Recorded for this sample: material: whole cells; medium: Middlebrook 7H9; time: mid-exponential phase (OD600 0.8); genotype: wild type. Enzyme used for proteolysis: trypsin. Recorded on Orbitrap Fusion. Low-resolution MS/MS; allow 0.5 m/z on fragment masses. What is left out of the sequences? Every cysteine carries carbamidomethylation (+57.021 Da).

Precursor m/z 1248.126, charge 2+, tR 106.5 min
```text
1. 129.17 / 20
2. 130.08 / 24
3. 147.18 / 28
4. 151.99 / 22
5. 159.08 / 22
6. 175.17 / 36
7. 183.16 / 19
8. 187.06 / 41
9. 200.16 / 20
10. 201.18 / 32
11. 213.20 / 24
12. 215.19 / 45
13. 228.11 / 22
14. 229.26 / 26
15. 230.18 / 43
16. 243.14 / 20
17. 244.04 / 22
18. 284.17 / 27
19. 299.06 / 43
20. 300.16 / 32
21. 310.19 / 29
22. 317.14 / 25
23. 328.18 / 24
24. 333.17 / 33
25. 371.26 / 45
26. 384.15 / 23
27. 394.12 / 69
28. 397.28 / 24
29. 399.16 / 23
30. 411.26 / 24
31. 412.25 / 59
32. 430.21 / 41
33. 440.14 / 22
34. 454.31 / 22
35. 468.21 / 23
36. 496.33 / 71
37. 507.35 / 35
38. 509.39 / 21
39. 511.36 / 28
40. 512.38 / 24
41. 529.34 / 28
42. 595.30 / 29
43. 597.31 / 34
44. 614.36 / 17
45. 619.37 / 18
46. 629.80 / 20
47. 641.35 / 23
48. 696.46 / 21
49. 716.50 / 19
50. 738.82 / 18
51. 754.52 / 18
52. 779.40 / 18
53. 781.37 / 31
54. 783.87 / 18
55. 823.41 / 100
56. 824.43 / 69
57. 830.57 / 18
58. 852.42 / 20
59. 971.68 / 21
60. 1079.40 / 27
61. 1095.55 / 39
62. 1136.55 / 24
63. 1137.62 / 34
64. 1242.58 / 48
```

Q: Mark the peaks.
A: 147.18 is y1 | 310.19 is y2 | 496.33 is y3 | 597.31 is y4 | 823.41 is y6 | 1079.40 is y9 | 1136.55 is y10 | 230.18 is b2 | 317.14 is b3 | 430.21 is b4 | 529.34 is b5 | 129.17 is y1-18 | 130.08 is y1-17 | 213.20 is b2-17 | 299.06 is b3-18 | 412.25 is b4-18 | 511.36 is b5-18 | 754.52 is b7-17 | 852.42 is b8-18 | 614.36 is a6 | 159.08 is imm. W | 824.43 is y6 isotope

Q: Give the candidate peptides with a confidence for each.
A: TQSLVLEVFQDVGGAQPETWYK
ID confidence: 99%

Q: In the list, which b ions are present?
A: b2, b3, b4 and b5.

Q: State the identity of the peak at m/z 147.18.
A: That peak, m/z 147.18, is y1: the last residue (K), charge 1+.

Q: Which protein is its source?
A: Immunogenic protein MPB64/MPT64 (MSMEG_1051, A0QRB0), residues 114 to 135.